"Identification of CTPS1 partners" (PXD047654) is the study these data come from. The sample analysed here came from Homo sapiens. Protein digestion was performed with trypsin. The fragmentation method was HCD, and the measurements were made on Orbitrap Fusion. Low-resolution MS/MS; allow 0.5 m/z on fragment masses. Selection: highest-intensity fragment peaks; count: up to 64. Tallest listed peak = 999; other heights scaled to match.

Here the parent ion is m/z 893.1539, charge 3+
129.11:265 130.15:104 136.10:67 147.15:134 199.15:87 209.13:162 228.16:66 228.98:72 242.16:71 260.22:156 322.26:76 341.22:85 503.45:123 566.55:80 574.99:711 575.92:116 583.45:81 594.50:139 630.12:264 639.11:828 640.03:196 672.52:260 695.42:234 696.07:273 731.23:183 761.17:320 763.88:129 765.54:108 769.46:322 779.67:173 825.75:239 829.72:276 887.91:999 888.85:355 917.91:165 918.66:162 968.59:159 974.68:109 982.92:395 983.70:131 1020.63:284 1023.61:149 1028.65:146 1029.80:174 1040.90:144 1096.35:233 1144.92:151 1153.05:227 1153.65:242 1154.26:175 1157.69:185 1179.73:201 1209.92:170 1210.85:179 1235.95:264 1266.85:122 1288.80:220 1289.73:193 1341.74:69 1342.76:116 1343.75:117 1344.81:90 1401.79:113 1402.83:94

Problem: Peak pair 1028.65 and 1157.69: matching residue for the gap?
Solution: Observed 129.04, residue mass 129.04, matched to glutamate (E).

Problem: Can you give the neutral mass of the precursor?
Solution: The calculation (m/z − 1.00728) × 3 returns 2676.440 Da.

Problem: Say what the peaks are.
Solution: 639.11 b11^2+ | 574.99 b10^2+ | 982.92 b17^2+ | 769.46 b20^3+ | 761.17 b13^2+ | 1020.63 b9 | 829.72 y14^2+ | 129.11 y1-H2O | 630.12 b11-H2O^2+ | 825.75 b14^2+ | 695.42 b12^2+ | 1096.35 b19^2+ | 1153.05 b20^2+ | 1288.80 y11 | 1289.73 y11 iso1 | 1157.69 y10 | 731.23 b19^3+ | 1209.92 b21^2+ | 917.91 b16^2+ | 209.13 b2-H2O | 260.22 y2 | 1028.65 y9 | 147.15 y1 | 1401.79 y12 | 765.54 y13^2+ | 1402.83 y12 iso1 | 199.15 a2 | 341.22 b3 | 583.45 y5-H2O | 242.16 y2-H2O

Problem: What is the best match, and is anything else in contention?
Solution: ILNVREASHKQIMENAEINNIIK [very high, 99%]